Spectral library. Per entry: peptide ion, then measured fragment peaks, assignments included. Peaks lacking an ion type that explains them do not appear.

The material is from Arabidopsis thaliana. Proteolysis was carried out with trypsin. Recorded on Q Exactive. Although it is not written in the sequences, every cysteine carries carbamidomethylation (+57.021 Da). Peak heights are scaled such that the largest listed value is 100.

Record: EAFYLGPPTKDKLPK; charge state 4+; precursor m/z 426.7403
• 454.78 | 15 = y8-H2O++
• 463.79 | 100 = y8++
• 493.21 | 10 = b4-H2O+
• 503.31 | 14 = y9-H2O++
• 512.31 | 67 = y9++
• 531.82 | 12 = y10-H2O++
• 540.82 | 84 = y10++
• 597.37 | 32 = y11++
• 600.36 | 11 = y5+
• 683.41 | 32 = int PTKDKL
• 728.47 | 22 = y6+
• 829.52 | 18 = y7+
• 926.56 | 61 = y8+
Assignment confidence: 99%

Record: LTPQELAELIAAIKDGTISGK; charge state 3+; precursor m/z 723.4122
• 468.25 | 6 = int PQEL
• 530.81 | 7 = y11++
• 587.35 | 4 = y12++
• 652.03 | 100 = y19+++
• 668.32 | 10 = int PQELAE
• 677.35 | 10 = y7+
• 708.40 | 7 = y14++
• 717.74 | 2 = precursor-NH3+++
• 743.93 | 12 = y15++
• 753.42 | 2 = b7+
• 800.47 | 13 = y16++
• 805.44 | 21 = y8+
• 855.98 | 2 = y17-H2O++
• 864.99 | 32 = y17++
• 918.53 | 13 = y9+
• 920.52 | 6 = y18-NH3++
• 929.02 | 16 = y18++
• 977.55 | 37 = y19++
• 989.57 | 19 = y10+
• 1060.60 | 41 = y11+
• 1173.69 | 16 = y12+
• 1286.78 | 9 = y13+
• 1415.81 | 8 = y14+
Assignment confidence: 99%